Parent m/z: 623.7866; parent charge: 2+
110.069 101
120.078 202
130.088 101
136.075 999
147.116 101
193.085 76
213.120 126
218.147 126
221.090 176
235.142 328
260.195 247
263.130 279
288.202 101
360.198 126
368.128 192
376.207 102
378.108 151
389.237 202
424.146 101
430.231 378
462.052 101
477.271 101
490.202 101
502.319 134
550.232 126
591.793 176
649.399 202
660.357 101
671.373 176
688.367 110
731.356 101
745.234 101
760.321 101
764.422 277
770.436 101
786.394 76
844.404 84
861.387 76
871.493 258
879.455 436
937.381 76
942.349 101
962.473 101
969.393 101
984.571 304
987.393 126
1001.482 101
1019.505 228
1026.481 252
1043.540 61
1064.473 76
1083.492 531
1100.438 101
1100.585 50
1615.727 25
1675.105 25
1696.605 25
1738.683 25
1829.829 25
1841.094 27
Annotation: 130.088 -> y1-NH3; 136.075 -> imm(Y); 221.090 -> b2; 260.195 -> y2; 368.128 -> b3; 389.237 -> y3; 502.319 -> y4; 649.399 -> y5; 764.422 -> y6; 879.455 -> y7; 987.393 -> b8; 1019.505 -> y9-CH4SO; 1026.481 -> y8; 1083.492 -> y9
Putative peptide: YGM(+15.99)DDFLEIK
Assignment confidence: high
Modified residues: oxidation on M3
Formula: C56H83N11O19S
Calculated monoisotopic mass: 1245.5587 Da
Matched intensity: 43%
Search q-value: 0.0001
Residues the ladder does not order: I9-K10
Likely also present: VYITVQLPDAK/2 at m/z 623.85, with 430.231 -> y4; 477.271 -> b4; 671.373 -> y6; 770.436 -> y7; 871.493 -> y8; 984.571 -> y9

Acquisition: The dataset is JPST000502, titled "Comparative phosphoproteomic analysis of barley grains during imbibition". Sample details: organism: Hordeum vulgare; strain: Golden Promise; material: embryo; extract: phosphopeptide enrichment (HAMMOC, titania). The protease used was trypsin. Spectra from TripleTOF 5600.